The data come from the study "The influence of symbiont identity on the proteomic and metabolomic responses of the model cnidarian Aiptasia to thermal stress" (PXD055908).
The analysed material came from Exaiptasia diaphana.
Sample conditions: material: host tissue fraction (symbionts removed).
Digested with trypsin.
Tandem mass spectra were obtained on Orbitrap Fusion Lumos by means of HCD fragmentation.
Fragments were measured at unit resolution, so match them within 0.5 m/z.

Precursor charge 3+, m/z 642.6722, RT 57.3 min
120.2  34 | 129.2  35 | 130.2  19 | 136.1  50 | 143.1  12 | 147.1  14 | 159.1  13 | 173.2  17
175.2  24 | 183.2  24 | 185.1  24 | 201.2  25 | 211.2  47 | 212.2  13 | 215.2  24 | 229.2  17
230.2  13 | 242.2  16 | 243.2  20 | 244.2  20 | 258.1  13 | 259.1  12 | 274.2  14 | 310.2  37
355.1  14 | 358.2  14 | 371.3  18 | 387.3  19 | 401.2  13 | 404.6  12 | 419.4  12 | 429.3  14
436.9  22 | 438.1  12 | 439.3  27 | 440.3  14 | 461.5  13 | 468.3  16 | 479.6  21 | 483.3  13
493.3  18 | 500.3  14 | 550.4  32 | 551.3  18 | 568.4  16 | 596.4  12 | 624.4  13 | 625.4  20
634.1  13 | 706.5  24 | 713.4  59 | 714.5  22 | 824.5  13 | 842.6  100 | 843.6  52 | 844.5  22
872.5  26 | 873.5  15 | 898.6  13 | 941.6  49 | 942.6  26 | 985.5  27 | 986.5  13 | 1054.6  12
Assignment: LEM(ox)KPGEALVEYYLVR
Match probability: 98%
Close rivals: nothing close
PTMs: oxidation on M3; Precursor mass error: -1.1 ppm; Intensity explained: 43%; Bond coverage: 9 of 15; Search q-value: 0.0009; Protein: Uncharacterized protein (A0A913Y3E8); Taxon: Exaiptasia diaphana; Order taken from the database: L1-E2, M3-E7, V10-E11
Ion assignments: y_6 or y_14^2 842.6; y_5 713.4; Y immonium 136.1; y_7 941.6; y_4 550.4; b_9 985.5; b_8 872.5; y_7+i 942.6; y_1 175.2; a_2 215.2; y_5+i 714.5; b_8^2 436.9; b_2 243.2; y_3 387.3; b_9^2 493.3; b_8+i 873.5; b_4-H2O 500.3; y_2 274.2; b_9+i 986.5; y_6-H2O 824.5; b_7^2 401.2; y_8 1054.6